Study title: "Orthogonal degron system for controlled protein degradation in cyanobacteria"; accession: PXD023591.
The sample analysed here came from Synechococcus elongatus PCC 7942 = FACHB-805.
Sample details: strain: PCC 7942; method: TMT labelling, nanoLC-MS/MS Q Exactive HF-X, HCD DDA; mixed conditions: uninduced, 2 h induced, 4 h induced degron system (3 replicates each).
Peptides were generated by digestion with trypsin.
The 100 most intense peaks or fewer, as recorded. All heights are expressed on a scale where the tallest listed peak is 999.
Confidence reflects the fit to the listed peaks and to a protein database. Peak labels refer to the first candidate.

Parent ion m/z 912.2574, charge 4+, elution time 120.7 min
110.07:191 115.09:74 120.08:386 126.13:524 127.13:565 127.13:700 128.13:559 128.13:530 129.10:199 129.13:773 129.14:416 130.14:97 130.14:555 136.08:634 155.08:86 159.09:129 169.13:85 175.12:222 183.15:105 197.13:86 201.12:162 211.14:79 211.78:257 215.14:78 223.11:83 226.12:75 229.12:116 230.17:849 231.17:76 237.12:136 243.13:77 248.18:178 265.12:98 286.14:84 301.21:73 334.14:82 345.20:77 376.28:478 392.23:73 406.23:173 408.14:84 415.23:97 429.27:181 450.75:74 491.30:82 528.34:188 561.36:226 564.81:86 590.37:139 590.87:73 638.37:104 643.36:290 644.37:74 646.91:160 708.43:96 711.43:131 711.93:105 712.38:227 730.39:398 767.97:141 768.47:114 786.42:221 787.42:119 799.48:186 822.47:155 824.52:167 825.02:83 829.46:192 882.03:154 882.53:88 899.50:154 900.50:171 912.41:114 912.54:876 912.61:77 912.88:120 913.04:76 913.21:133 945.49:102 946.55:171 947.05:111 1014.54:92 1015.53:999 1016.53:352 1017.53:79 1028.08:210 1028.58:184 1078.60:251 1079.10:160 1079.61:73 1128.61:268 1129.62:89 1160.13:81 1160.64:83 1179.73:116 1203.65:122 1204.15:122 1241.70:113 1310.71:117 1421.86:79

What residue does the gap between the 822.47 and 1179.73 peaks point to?
The separation is 357.26, consistent with lysine (K) with a TMT 6/10/11-plex tag at residue mass 357.26.

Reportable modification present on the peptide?
Yes, modified as follows: a TMT 6/10/11-plex tag on the N-terminus, a TMT 6/10/11-plex tag on K21 and a TMT 6/10/11-plex tag on K26.

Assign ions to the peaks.
376.28: y1
561.36: y3
708.43: y4
822.47: y5
1179.73: y6
590.37: y6(2+)
646.91: y7(2+)
1421.86: y8
711.43: y8(2+)
767.97: y9(2+)
824.52: y10(2+)
882.03: y11(2+)
946.55: y12(2+)
1028.08: y13(2+)
1078.60: y14(2+)
1160.13: y15(2+)
1203.65: y16(2+)
301.21: b1
429.27: b2
528.34: b3
1014.54: b8
712.38: b5-17
1310.71: b11-17
286.14: internal VAD
408.14: internal YED
120.08: immonium F
136.08: immonium Y
230.17: cleaved tag
126.13: reporter
127.13: reporter
127.13: reporter
128.13: reporter
128.13: reporter
129.13: reporter
129.14: reporter
130.14: reporter
130.14: reporter
231.17: cleaved tag M+1
590.87: y6(2+) M+1
711.93: y8(2+) M+1
768.47: y9(2+) M+1
825.02: y10(2+) M+1
882.53: y11(2+) M+1
947.05: y12(2+) M+1
1028.58: y13(2+) M+1
1079.10: y14(2+) M+1
1079.61: y14(2+) M+2
1160.64: y15(2+) M+1
1204.15: y16(2+) M+1

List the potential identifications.
1) (tmt)-AQVNSVADLLSYTYEDLLEIK(tmt)NFGQK(tmt) (confidence 99%)

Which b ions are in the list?
b1, b2, b3 and b8.

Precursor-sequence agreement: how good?
Against the calculated m/z of 912.2550, the error is +2.6 ppm.